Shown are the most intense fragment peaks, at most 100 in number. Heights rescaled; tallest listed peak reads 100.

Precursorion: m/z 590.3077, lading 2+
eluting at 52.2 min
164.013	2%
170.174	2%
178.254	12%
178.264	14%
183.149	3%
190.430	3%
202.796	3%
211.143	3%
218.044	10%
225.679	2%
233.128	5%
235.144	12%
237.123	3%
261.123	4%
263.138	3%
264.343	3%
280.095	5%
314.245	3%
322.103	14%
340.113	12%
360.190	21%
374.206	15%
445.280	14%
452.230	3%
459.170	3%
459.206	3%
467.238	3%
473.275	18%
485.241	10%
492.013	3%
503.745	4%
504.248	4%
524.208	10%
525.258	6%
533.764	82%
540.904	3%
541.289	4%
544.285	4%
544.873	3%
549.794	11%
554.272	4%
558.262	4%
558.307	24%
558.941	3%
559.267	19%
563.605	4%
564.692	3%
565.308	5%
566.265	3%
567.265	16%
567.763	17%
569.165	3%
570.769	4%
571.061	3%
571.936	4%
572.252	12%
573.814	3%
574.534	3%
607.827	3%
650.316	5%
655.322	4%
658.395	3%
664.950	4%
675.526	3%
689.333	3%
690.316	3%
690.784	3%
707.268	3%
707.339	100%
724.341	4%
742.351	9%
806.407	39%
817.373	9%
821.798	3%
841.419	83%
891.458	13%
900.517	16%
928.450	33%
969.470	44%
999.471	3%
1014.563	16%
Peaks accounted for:
ion	m/z
y2	280.095
y5	650.316
y6	707.339
y7	806.407
y8	969.470
y8^2+	485.241
y9^2+	533.764
b2	211.143
b3	374.206
b4	473.275
b6	658.395
b8	900.517
b9	1014.563
y6-H2O	689.333
y6-NH3	690.316
a2	183.149
a4	445.280
precursor-CH4SO^2+	558.307
int. PY-CO	233.128
int. YV-CO	235.144
int. PY	261.123
int. YV	263.138
int. PYV	360.190
Candidate: LPYVGKELNM(ox)
ID confidence: 99%
Mods: oxidation on M10
Calculated monoisotopic mass: 1178.6005 Da
Cleavages seen: 8 of 9
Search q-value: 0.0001
Species: Homo sapiens
Observed mass: 1178.601 Da

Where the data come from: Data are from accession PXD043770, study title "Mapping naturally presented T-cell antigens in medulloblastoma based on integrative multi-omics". The sample is from Homo sapiens. The sample: material: brain tumor tissue; clinical group: medulloblastoma; extract: HLA class I immunoprecipitation (W6/32). These are peptides measured without any protease digest. Instrument: Orbitrap Fusion Lumos (fragmentation by CID).